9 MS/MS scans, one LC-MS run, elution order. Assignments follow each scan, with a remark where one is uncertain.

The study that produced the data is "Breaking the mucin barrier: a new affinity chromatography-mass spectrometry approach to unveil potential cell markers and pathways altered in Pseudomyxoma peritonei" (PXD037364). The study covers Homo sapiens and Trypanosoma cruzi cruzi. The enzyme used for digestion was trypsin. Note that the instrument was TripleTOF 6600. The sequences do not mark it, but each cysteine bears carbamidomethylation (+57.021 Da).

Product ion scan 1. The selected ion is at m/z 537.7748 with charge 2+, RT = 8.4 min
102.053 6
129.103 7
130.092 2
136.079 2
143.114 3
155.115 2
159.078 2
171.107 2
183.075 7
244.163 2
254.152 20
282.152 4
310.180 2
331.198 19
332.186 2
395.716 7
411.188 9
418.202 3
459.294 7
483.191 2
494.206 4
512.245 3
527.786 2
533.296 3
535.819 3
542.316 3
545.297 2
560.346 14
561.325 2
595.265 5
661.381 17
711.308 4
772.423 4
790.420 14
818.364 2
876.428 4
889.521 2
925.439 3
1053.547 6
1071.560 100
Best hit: no reliable match

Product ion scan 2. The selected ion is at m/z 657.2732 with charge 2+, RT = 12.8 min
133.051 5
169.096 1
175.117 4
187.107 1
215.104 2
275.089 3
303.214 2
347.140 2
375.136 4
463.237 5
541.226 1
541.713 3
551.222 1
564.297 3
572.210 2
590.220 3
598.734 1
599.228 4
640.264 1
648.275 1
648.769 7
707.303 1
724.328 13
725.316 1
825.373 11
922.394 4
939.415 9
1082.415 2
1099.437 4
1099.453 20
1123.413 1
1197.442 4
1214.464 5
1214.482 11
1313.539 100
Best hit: VDCNTCTCKR, probability 99%
PTMs: only the fixed ones
Formula: C48H84N18O19S3
Cleavages seen: 9 of 9
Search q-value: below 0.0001
Marked peaks: 175.117 [y1], 303.214 [y2], 463.237 [y3], 564.297 [y4], 724.328 [y5], 825.373 [y6], 939.415 [y7], 1099.437 [y8], 1214.464 [y9], 215.104 [b2], 375.136 [b3], 590.220 [b5], 707.303 [y5-NH3], 922.394 [y7-NH3], 1082.415 [y8-NH3], 541.226 [y8-H2O++], 541.713 [y8-NH3++], 1197.442 [y9-NH3], 598.734 [y9-H2O++], 599.228 [y9-NH3++], 572.210 [b5-H2O], 187.107 [a2], 347.140 [a3], 648.275 [precursor-H2O++], 648.769 [precursor-NH3++], 1313.539 [precursor]

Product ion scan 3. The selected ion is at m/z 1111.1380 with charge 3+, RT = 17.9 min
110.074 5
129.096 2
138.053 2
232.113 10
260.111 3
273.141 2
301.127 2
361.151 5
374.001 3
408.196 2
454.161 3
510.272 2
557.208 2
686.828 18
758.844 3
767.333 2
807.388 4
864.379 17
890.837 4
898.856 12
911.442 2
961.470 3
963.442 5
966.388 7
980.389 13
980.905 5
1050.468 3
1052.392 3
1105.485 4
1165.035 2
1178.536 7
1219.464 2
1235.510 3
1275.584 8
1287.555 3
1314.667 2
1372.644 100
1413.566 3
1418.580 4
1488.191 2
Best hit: CVTADKCGCYVEDTHYPPGASVPTEETCK, probability 90%
PTMs: only the fixed ones
Formula: C138H211N37O51S4
Cleavages seen: 12 of 28
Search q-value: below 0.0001
Marked peaks: 408.196 [y3], 767.333 [y6], 864.379 [y7], 963.442 [y8], 1050.468 [y9], 1178.536 [y11], 1275.584 [y12], 1372.644 [y13], 686.828 [y13++], 260.111 [b2], 361.151 [b3], 1052.392 [b9], 898.856 [b15++], 980.389 [b16++], 232.113 [a2], 110.074 [immonium H]

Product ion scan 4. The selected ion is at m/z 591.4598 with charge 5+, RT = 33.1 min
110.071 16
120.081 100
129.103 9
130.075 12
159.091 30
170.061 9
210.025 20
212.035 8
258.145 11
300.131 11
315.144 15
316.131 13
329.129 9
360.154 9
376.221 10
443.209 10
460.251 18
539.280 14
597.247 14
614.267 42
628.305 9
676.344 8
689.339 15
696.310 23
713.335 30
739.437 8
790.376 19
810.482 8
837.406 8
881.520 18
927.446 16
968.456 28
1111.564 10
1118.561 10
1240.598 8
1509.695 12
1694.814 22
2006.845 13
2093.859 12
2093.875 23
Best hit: no reliable match

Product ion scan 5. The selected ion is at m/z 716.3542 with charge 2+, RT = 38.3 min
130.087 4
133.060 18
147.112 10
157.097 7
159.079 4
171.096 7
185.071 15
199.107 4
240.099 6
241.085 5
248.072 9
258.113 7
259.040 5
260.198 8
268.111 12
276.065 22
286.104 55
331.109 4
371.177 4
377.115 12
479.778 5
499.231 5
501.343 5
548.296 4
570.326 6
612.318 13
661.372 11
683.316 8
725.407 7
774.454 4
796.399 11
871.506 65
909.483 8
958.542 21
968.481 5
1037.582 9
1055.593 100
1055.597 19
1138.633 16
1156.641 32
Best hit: DCTPSPLCQLIK, probability 99%
PTMs: only the fixed ones
Formula: C60H102N16O20S2
Cleavages seen: 9 of 11
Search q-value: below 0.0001
Marked peaks: 147.112 [y1], 260.198 [y2], 501.343 [y4], 661.372 [y5], 774.454 [y6], 871.506 [y7], 958.542 [y8], 479.778 [y8++], 1055.593 [y9], 1156.641 [y10], 276.065 [b2], 377.115 [b3], 130.087 [y1-NH3], 1037.582 [y9-H2O], 1138.633 [y10-H2O], 248.072 [a2], 199.107 [int. TP], 371.177 [int. PLC], 499.231 [int. PLCQ], 612.318 [int. PLCQL], 683.316 [int. PSPLCQ], 725.407 [int. PLCQLI]

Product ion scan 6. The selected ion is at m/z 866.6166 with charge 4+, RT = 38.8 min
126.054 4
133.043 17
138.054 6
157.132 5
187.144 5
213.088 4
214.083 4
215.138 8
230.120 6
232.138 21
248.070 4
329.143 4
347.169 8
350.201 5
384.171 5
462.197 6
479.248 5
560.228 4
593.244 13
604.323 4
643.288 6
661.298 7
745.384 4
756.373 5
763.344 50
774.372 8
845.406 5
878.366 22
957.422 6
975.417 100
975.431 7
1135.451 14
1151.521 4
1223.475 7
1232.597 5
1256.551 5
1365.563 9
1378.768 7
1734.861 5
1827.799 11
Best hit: ALSCQTLAAGYYHTECVSGCVCPDGLMDDGR, probability 90%
PTMs: only the fixed ones
Formula: C141H219N41O51S5
Cleavages seen: 11 of 30
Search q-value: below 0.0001
Marked peaks: 232.138 [y2], 347.169 [y3], 462.197 [y4], 593.244 [y5], 763.344 [y7], 878.366 [y8], 975.417 [y9], 1135.451 [y10], 661.298 [b6], 774.372 [b7], 845.406 [b8], 957.422 [y9-H2O], 643.288 [b6-H2O], 756.373 [b7-H2O], 157.132 [a2], 187.144 [int. TL-CO], 213.088 [int. PD], 215.138 [int. TL], 248.070 [int. SC], 133.043 [immonium C(cam)]

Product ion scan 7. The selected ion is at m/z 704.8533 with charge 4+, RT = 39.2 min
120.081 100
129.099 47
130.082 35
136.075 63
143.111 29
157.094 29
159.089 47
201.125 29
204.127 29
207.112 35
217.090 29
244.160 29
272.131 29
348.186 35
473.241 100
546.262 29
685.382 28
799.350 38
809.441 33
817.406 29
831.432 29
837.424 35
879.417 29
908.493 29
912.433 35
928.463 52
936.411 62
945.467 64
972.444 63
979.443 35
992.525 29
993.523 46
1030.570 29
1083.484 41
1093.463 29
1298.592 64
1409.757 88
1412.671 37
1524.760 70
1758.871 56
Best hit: RKPVEGYDISFLITNFHTEQMYK, probability 90%
PTMs: none
Formula: C129H194N32O37S
Cleavages seen: 8 of 22
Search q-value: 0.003
Marked peaks: 799.350 [y6], 936.411 [y7], 1083.484 [y8], 1298.592 [y10], 1524.760 [y12], 1758.871 [y14], 204.127 [b5+++], 945.467 [b8], 473.241 [b8++], 928.463 [b8-NH3], 120.081 [immonium F], 136.075 [immonium Y]

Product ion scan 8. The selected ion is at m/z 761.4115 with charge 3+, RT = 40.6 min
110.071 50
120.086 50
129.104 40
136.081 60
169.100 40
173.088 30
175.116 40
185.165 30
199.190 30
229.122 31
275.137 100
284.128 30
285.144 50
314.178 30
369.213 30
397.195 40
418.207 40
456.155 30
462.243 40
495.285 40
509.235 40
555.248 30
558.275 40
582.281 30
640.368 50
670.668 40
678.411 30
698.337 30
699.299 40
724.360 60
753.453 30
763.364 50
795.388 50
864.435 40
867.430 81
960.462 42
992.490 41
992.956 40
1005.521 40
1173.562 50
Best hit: no peptide assigned

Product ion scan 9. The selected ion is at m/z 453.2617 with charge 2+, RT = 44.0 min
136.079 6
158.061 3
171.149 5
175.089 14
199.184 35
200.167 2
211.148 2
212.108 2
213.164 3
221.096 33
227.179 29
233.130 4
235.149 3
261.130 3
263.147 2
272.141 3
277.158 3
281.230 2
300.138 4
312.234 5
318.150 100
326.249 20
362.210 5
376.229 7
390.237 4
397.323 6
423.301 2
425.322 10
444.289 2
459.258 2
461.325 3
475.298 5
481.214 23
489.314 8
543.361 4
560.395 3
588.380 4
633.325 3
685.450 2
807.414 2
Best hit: none found